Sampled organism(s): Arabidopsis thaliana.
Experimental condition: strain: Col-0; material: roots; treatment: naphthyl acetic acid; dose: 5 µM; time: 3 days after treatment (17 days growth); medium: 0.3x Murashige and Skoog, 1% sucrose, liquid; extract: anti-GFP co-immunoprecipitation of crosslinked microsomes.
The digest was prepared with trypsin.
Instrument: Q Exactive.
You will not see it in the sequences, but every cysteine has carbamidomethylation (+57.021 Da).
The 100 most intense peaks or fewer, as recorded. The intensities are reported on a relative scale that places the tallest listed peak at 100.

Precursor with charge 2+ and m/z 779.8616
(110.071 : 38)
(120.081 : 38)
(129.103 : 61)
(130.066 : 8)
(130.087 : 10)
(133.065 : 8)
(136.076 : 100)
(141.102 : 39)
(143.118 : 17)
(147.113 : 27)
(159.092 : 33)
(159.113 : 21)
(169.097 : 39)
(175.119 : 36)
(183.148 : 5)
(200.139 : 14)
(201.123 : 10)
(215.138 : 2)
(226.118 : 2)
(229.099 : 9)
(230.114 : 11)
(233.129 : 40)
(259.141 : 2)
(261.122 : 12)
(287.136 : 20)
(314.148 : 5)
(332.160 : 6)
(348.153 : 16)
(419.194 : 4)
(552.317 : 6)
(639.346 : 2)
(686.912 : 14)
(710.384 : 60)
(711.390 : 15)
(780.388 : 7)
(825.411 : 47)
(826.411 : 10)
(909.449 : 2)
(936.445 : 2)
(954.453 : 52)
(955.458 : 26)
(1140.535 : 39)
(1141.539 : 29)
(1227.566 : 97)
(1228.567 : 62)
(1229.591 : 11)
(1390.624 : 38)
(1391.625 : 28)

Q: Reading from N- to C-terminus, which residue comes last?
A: Arginine (R)

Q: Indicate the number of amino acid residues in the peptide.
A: 13 residues.

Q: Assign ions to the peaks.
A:
175.12	y1 +R
552.32	y4 +YLT
639.35	y5 +S
710.38	y6 +A
825.41	y7 +D
954.45	y8 +E
1140.54	y9 +W
1227.57	y10 +S
1390.62	y11 +Y
169.10	b2 +AP
332.16	b3 +Y
419.19	b4 +S
259.14	y2-NH3
936.45	y8-H2O
314.15	b3-H2O
141.10	a2
215.14	internal LT
233.13	internal PY-CO
261.12	internal PY
348.15	internal PYS
136.08	Y immonium
159.09	W immonium
711.39	y6 iso1
826.41	y7 iso1
955.46	y8 iso1
1141.54	y9 iso1
1228.57	y10 iso1
1391.63	y11 iso1

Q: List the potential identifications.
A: APYSWEDASYLTR (prob. 99%)